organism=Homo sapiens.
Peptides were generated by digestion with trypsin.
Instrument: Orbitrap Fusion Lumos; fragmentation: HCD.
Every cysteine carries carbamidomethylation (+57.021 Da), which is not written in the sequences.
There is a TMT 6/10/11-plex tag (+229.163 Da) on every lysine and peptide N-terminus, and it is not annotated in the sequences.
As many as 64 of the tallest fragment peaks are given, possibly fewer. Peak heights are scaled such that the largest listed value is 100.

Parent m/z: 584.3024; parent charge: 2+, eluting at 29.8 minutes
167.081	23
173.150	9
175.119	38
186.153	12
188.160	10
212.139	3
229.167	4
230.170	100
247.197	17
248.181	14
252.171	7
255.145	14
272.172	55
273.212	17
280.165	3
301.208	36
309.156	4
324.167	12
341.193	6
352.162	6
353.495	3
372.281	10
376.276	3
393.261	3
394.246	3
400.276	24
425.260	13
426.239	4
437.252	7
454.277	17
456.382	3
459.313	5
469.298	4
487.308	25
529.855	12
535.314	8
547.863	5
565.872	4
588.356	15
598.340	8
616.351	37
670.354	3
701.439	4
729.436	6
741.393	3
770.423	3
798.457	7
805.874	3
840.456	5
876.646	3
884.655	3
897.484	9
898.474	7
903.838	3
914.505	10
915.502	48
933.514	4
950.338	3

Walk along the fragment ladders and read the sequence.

Taking the precursor at m/z 584.3024 with its charge of 2+, we get a neutral mass of 1166.590 Da.

b series, read from the N-terminus, starting from a proton (1.007):
b1 301.208: +300.201 = A with the terminal +229.16
b2 400.276: +99.068 = V
b3 487.308: +87.032 = S
b4 616.351: +129.043 = E
b5 729.436: +113.085 = L/I
Gap between the last b ion and the whole peptide (MH+, less water): 420.15 = a gap that this step does not resolve

Putting the steps together: AVSEL[420.15 Da]. This is not a full sequence. Mass does not tell L from I, so L stands for either.

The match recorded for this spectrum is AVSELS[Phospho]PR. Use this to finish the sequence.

Gap 420.15 -> S[Phospho]PR (420.152)
The whole peptide comes to 1166.590 Da, against 1166.590 measured.

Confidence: firm
Peaks accounted for: 230.170 = whole tag; 272.172 = y2; 175.119 = y1; 616.351 = b4; 301.208 = b1; 487.308 = b3; 400.276 = b2; 273.212 = a1; 454.277 = y4-98; 588.356 = a4; 255.145 = y2-17; 372.281 = a2; 598.340 = b4-18; 535.314 = p-98^2; 798.457 = b6-98; 341.193 = y3-98; 729.436 = b5; 459.313 = a3; 701.439 = a5; 469.298 = b3-18; 670.354 = y6-98